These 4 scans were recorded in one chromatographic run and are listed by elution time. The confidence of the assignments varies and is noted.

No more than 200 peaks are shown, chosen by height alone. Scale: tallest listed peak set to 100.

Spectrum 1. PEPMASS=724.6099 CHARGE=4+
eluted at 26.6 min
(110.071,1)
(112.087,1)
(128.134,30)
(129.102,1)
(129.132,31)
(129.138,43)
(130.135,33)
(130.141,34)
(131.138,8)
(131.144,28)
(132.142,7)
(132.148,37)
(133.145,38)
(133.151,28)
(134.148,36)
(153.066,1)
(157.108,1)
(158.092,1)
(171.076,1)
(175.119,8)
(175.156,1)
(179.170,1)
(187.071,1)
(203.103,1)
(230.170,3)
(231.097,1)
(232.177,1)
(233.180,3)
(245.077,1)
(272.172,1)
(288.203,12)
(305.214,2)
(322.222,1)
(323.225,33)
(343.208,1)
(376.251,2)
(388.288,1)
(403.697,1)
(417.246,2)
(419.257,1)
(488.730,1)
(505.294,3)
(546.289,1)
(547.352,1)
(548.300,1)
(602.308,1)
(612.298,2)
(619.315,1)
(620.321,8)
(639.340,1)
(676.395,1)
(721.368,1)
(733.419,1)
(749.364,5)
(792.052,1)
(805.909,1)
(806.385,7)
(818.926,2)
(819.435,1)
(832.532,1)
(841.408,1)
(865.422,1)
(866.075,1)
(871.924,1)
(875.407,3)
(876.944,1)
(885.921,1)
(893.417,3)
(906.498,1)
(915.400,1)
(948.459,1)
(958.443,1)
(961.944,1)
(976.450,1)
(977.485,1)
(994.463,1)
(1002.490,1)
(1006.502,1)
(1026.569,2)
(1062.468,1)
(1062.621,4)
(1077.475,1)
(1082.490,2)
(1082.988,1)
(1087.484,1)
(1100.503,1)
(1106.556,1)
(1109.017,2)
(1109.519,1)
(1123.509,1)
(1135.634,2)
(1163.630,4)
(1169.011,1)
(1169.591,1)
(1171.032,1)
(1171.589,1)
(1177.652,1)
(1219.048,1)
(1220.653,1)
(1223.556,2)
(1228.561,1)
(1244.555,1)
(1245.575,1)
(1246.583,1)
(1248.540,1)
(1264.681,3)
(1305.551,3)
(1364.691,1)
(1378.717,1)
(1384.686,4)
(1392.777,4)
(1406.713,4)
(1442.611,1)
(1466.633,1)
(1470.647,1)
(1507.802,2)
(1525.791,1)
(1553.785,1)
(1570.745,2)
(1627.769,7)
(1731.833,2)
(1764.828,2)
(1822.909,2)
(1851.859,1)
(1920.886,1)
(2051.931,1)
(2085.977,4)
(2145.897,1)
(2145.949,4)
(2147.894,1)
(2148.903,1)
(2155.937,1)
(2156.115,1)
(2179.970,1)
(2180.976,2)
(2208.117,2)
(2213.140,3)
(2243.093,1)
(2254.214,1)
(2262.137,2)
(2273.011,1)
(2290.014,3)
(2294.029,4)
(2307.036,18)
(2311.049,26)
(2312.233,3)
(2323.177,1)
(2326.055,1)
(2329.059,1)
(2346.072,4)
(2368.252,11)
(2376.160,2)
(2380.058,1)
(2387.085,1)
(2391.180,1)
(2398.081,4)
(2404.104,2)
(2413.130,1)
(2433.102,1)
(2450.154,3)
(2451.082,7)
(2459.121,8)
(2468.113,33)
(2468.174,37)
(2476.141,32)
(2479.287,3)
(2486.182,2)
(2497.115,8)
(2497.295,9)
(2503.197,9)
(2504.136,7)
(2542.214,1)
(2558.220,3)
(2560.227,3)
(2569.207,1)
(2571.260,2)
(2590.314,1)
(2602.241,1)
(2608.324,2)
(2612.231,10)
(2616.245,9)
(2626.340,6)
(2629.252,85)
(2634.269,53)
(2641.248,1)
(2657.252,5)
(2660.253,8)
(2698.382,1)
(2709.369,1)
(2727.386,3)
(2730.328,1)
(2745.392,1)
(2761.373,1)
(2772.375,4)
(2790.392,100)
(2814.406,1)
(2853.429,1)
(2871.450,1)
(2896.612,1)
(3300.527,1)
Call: none found

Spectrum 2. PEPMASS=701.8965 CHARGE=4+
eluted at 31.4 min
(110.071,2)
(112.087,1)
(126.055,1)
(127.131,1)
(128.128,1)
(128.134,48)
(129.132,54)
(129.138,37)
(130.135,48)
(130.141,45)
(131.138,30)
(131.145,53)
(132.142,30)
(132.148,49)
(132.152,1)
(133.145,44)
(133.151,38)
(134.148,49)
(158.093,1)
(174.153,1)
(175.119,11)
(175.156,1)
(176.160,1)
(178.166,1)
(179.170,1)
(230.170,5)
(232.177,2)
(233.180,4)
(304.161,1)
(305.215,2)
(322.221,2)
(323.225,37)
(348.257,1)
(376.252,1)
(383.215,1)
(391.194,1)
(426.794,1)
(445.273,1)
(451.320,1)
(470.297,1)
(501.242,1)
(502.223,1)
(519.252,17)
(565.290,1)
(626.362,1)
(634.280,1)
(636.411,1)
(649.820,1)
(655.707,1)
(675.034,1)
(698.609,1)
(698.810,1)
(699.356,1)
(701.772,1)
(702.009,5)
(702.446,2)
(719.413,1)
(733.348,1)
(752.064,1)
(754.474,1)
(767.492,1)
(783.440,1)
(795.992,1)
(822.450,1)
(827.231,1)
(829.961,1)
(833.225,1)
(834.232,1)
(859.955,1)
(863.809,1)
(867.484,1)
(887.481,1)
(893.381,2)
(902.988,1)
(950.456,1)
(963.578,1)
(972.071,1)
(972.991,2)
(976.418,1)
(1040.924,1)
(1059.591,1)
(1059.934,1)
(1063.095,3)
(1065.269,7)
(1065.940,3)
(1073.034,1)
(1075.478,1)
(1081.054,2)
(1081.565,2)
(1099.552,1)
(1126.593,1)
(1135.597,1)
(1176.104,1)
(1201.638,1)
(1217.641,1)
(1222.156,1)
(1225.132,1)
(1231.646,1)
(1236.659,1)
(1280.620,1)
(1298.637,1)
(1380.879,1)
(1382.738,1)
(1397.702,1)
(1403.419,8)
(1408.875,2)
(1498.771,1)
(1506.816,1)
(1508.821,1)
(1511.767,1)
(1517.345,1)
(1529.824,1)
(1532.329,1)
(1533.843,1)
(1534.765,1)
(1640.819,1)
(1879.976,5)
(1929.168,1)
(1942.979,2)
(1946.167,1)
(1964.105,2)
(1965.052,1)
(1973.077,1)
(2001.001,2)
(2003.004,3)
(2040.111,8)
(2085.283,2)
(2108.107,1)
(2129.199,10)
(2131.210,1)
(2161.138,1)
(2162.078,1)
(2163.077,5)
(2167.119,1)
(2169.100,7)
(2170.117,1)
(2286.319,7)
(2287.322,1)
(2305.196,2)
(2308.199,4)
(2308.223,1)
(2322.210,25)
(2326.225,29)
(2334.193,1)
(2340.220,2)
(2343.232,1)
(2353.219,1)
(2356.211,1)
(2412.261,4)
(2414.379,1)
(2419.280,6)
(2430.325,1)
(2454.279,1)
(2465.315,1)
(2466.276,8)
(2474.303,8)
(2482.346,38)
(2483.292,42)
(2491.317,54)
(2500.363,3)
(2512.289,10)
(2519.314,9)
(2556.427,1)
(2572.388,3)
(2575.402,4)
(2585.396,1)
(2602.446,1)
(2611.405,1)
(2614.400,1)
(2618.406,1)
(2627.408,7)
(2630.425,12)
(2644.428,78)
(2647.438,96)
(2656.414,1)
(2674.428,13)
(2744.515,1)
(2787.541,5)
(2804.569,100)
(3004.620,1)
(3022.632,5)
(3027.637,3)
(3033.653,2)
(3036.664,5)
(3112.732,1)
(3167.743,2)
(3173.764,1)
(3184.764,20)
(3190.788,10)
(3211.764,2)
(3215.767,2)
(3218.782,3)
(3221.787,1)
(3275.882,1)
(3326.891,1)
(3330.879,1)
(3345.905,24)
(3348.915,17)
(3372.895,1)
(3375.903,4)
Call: no confident match

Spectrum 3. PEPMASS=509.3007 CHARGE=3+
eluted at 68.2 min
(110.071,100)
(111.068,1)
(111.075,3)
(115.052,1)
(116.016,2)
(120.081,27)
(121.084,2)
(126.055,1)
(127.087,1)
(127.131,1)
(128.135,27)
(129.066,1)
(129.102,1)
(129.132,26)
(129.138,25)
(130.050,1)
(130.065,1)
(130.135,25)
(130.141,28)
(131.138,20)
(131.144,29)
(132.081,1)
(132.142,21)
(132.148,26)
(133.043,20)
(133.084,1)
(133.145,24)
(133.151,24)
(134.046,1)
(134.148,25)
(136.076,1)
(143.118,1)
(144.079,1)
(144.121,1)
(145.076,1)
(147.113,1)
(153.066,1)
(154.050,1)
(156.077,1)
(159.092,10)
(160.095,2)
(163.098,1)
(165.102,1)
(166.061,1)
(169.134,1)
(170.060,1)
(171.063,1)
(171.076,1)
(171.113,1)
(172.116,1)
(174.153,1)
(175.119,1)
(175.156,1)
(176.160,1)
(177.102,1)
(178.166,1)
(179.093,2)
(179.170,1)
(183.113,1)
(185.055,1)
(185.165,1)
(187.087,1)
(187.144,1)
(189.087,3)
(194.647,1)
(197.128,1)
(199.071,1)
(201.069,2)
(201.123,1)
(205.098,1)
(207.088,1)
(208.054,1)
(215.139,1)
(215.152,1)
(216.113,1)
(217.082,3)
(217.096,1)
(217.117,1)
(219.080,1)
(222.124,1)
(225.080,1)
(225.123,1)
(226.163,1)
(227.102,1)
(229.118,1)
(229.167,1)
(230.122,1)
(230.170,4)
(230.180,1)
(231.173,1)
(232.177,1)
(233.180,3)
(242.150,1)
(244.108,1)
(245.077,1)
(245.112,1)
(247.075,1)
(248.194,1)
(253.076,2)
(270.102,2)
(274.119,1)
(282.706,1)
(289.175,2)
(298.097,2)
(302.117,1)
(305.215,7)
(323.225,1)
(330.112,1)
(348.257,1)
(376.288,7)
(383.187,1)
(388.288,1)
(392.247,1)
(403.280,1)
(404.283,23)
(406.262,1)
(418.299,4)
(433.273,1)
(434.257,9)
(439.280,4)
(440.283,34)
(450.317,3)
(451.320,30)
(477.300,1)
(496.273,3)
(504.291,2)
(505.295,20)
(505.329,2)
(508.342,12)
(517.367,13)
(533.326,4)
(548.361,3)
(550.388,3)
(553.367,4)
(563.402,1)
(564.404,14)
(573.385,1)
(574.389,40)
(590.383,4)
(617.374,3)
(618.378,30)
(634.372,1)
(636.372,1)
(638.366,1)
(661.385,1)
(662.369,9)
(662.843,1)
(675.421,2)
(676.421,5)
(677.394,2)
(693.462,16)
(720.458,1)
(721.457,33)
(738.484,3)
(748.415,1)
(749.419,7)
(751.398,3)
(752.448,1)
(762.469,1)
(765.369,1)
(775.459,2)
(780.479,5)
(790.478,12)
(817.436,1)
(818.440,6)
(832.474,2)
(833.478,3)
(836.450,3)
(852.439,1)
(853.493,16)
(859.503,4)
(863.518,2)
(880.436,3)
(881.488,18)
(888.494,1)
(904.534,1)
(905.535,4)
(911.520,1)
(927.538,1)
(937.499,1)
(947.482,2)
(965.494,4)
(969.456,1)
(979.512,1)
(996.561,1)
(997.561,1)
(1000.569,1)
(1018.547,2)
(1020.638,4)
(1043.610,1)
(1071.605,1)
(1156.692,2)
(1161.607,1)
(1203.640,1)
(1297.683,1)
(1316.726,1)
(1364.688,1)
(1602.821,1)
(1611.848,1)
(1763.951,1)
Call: [TMTpro]-EVELGWGK[TMTpro]
Est. probability: 90%
Other possibilities: none
Theoretical neutral mass: 1524.8797 Da
Cleavages seen: 7 of 7
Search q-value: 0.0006
Peak annotations:
451.320 y1+
131.144 reporter ion
130.141 reporter ion
128.135 reporter ion
132.148 reporter ion
129.132 reporter ion
129.138 reporter ion
134.148 reporter ion
130.135 reporter ion
133.145 reporter ion
133.151 reporter ion
132.142 reporter ion
131.138 reporter ion
159.092 imm. W
662.369 b3+
434.257 b1+
305.215 intact tag
533.326 b2+
832.474 b5+
505.329 a2+
160.095 imm. W M+1
775.459 b4+
677.394 y3-NH3+
1018.547 b6+
634.372 a3+
406.262 a1+
127.131 reporter ion
226.163 y1++

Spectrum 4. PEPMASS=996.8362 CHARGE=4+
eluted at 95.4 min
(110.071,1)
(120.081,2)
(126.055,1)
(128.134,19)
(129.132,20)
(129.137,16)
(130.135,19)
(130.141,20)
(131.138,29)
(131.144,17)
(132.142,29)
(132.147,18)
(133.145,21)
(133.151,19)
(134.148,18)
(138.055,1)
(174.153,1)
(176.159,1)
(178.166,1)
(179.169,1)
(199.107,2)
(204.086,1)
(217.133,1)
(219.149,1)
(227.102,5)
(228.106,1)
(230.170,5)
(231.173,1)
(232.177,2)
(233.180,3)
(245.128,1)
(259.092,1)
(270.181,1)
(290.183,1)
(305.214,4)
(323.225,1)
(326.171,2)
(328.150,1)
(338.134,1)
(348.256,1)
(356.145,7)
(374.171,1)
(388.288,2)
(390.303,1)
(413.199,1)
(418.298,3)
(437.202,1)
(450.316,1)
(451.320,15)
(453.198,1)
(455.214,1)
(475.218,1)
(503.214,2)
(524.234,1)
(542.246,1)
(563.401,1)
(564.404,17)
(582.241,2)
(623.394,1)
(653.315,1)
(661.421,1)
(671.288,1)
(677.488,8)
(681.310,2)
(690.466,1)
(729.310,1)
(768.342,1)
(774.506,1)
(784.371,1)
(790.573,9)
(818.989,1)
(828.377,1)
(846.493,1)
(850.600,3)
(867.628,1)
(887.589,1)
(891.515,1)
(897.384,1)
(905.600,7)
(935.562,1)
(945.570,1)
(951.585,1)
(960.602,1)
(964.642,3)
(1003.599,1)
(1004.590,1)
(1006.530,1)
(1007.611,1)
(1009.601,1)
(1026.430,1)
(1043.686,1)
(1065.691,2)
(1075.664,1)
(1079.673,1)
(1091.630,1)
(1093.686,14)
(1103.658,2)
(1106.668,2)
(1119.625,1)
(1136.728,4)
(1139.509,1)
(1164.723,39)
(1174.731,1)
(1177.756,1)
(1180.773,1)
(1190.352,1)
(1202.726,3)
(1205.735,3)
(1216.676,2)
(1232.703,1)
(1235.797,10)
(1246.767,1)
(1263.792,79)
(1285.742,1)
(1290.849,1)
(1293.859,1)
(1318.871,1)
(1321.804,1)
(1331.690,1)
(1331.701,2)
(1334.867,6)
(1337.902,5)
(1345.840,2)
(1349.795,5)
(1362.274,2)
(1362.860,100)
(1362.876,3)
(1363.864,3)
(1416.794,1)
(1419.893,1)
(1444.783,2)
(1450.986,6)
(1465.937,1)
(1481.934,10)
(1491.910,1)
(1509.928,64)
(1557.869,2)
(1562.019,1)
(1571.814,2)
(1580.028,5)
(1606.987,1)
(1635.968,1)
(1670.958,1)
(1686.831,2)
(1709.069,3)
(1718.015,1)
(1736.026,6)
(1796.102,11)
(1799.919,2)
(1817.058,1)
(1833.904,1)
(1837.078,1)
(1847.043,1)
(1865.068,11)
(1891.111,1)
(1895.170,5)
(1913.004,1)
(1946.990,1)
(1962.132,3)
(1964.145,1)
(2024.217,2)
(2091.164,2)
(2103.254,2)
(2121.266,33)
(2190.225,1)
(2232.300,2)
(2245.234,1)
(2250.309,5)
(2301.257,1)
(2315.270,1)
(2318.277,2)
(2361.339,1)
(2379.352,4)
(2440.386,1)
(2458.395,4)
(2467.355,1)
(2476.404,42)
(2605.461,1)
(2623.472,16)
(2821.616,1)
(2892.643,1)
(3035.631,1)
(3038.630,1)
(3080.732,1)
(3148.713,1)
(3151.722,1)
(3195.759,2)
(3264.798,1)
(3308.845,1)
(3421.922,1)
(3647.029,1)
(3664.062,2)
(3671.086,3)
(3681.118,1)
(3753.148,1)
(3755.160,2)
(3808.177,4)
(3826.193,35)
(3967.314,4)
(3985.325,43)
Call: not identified

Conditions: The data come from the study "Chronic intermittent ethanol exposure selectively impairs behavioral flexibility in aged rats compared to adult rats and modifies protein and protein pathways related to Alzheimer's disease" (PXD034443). Taxonomy: Rattus norvegicus. Conditions of this sample: material: hippocampus; time: aged (70 weeks old at start); tmt mix: ethanol gavage and water gavage rats; fraction: 3. The proteins had been digested by trypsin. Tandem mass spectra were obtained on Q Exactive HF.